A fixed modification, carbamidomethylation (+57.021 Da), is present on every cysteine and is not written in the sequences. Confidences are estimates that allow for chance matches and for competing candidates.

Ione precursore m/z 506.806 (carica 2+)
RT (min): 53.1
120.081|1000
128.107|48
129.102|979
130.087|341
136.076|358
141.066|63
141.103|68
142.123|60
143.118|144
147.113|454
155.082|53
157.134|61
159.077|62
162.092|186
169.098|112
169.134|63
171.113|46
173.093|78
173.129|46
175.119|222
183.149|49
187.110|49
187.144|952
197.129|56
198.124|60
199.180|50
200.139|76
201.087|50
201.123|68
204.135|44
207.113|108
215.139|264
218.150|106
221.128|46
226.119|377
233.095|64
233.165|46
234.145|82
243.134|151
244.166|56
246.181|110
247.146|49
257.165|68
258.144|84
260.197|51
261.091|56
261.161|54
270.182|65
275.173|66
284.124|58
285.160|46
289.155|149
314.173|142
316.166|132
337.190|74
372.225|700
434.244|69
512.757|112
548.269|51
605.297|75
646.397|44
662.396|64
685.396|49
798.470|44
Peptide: TILEAIPQK
Match probability: 0.99
PTMs: none; Chemical formula: C46H81N11O14; Share of listed intensity explained: 43%; Species: Treponema denticola; Order taken from the database: T1-I2, E4-I6
Peak identities:
129.102 → y1-H2O
130.087 → y1-NH3
147.113 → y1
187.144 → a2
197.129 → b2-H2O
215.139 → b2
258.144 → y2-NH3
275.173 → y2
314.173 → internal LEA
372.225 → y3
685.396 → y6
798.470 → y7

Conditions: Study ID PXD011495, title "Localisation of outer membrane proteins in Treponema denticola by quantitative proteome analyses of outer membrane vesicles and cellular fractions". The material is from Treponema denticola ATCC 35405. Protein digestion was performed with trypsin. Instrument used: Q Exactive. Fragmentation used: HCD.